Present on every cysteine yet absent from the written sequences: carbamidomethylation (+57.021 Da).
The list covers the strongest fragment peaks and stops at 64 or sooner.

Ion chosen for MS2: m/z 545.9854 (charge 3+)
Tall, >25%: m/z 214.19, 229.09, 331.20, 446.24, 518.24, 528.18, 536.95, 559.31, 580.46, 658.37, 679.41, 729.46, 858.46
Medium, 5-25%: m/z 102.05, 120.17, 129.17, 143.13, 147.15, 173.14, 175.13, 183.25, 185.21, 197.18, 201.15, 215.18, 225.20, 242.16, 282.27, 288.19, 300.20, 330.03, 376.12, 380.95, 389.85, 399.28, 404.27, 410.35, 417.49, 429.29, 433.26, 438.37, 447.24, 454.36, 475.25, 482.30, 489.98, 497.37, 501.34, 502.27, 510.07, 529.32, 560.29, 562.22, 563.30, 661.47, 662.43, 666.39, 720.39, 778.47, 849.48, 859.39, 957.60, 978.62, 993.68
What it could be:
  QLPIAGVVEAVIDGVR 99%
Modified residues: none
Formula: C73H126N20O22
Monoisotopic mass: 1634.9356 Da
Mass error: -0.7 ppm
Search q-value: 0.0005
Neutral mass: 1634.934 Da
Termini: one end was not made by the enzyme
Fragment ions: y1 +R = 175.13, y3 +GV = 331.20, y4 +D = 446.24, y5 +I = 559.31, y6 +V = 658.37, y7 +A = 729.46, y8 +E = 858.46, y9 +V = 957.60, b2 +QL = 242.16, b6 = 580.46, b7 +V = 679.41, b8 +V = 778.47, b8^2 = 389.85, b9^2 +E = 454.36, b10 +A = 978.62, b10^2 = 489.98, b6-17 = 563.30, a2 = 214.19, y4+i = 447.24, y5+i = 560.29, y8+i = 859.39

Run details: Sample details: organism: Salmonella enterica serovar Typhimurium; material: cells; medium: M9CA medium with glucose. Proteolytic enzyme: trypsin. Note that the instrument was Orbitrap Fusion Lumos. Low-resolution MS/MS; allow 0.5 m/z on fragment masses.